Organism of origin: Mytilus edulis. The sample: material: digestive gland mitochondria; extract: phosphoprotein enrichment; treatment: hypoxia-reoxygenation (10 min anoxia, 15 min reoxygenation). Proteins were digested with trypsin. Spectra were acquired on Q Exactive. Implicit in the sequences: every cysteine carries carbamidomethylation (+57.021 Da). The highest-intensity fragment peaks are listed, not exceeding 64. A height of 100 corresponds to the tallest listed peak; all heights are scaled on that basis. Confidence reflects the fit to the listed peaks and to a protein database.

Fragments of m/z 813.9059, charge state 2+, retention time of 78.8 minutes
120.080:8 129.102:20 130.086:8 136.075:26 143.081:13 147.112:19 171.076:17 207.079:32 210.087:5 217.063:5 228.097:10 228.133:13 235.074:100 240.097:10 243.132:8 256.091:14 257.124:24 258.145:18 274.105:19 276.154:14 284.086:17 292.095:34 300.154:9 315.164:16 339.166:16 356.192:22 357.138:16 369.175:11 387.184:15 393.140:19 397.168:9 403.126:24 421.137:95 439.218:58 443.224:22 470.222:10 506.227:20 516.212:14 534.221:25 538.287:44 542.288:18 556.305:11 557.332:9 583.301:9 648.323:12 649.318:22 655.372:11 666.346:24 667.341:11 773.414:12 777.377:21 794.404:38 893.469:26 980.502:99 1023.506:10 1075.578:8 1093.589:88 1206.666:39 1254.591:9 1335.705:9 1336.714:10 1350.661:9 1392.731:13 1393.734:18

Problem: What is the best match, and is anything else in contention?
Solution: M(+15.99)SGEILSVQQVYEK (confidence 0.99)

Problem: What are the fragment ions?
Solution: y1-H2O (129.102), y1-NH3 (130.086), imm. Y (136.075), y1 (147.112), b2-CH4SO (171.076), a2 (207.079), b2-H2O (217.063), b3-CH4SO (228.097), VQ internal (228.133), b2 (235.074), EI internal (243.132), SGE-H2O internal (256.091), QQ internal (257.124), y2-H2O (258.145), SGE internal (274.105), y2 (276.154), b3 (292.095), GEI internal (300.154), SVQ internal (315.164), VQQ internal (356.192), b4-CH4SO (357.138), SGEI internal (387.184), a4 (393.140), b4-H2O (403.126), b4 (421.137), y3 (439.218), SVQQ internal (443.224), b5-CH4SO (470.222), a5 (506.227), b5-H2O (516.212), b5 (534.221), y4 (538.287), y5-NH3 (649.318), y5 (666.346), y6-NH3 (777.377), y6 (794.404), y7 (893.469), y8 (980.502), y9-H2O (1075.578), y9 (1093.589), y10 (1206.666), y11 (1335.705), y11 13C (1336.714), y12 (1392.731), y12 13C (1393.734)

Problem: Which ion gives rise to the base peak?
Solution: m/z 235.074 is due to b2, that is, the first 2 residues (MS), charge 1+.

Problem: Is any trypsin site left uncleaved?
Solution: No missed cleavages.

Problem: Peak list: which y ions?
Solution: y1, y2, y3, y4, y5, y6, y7, y8, y9, y10, y11 and y12.